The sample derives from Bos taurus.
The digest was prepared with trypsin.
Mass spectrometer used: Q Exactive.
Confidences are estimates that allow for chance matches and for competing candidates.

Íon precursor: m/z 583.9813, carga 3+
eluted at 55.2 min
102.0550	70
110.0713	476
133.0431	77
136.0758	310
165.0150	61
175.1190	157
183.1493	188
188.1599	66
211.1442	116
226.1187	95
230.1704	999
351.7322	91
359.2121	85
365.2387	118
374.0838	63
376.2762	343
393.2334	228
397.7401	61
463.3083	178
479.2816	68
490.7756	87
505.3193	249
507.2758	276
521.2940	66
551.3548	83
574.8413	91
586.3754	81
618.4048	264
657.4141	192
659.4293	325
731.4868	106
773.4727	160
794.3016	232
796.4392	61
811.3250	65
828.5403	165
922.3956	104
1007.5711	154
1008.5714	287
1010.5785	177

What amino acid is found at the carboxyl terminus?
It is lysine (K).

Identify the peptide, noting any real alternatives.
EC(+57.02)C(+57.02)DK(+229.16)PLLEK(+229.16)
Assignment confidence: 0.99

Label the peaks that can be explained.
mz,ion
376.28,y1
505.32,y2
618.40,y3
731.49,y4
828.54,y5
922.40,b5
102.06,a1
133.04,imm(C(cam))
230.17,whole tag

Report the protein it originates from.
Albumin (ALB, P02769), residues 300 to 309.

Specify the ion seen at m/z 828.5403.
Peak at m/z 828.5403, assigned y5: the last 5 residues (PLLEK), charge 1+.

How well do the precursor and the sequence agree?
Since the calculated m/z is 583.9808, the error works out to +0.8 ppm.